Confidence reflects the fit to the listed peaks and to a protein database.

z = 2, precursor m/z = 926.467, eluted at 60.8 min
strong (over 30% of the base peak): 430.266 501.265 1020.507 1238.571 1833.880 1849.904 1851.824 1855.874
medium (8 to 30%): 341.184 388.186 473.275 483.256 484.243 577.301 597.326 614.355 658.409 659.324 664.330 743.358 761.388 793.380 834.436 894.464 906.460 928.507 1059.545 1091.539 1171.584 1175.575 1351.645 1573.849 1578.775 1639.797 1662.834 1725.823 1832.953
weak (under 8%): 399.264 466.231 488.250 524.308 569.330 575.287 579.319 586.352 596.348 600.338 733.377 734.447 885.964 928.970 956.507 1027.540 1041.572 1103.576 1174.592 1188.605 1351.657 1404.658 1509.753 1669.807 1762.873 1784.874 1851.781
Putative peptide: SSVNLLM(+15.99)ANLESM(+15.99)PVSK
Probability: 0.99
Alternatives: n/a
Modified residues: oxidation on M7 and oxidation on M13
Molecular formula: C77H134N20O28S2
Monoisotopic mass: 1850.9118 Da
Matched intensity: 48%
Backbone bonds with an ion: 11 of 16
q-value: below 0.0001
Observed mass: 1850.919 Da
Residues whose order the peaks leave open: S1-V3, P14-K17
Explained peaks: y11 1238.57, y4 430.27, y9 1020.51, b5 501.27, y10 1091.54, y6 664.33, parent-CH4SO(2+) 894.46, y7 793.38, b6 614.36, b7 761.39, b10 1059.55, y14 1578.78, b4 388.19, b11-NH3 1171.58, y8 906.46, b6-NH3 597.33, b5-H2O 483.26, b5-NH3 484.24, a5 473.28, y5 577.30, a6 586.35, b11 1188.61, b13-H2O 1404.66, y9-CH4SO 956.51, internal NLLM(+15.99) 488.25, y12 1351.66, y6-CH4SO 600.34, y10-CH4SO 1027.54, b6-H2O 596.35

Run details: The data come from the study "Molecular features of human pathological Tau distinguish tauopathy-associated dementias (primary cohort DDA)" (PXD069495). The sample was sourced from Homo sapiens. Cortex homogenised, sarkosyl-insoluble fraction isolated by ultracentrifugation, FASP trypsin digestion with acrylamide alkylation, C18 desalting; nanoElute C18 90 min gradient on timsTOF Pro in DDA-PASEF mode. Conditions of this sample: material: cerebral cortex; clinical group: chronic traumatic encephalopathy; extract: sarkosyl-insoluble fraction. Protease used: trypsin. Instrument | timsTOF Pro.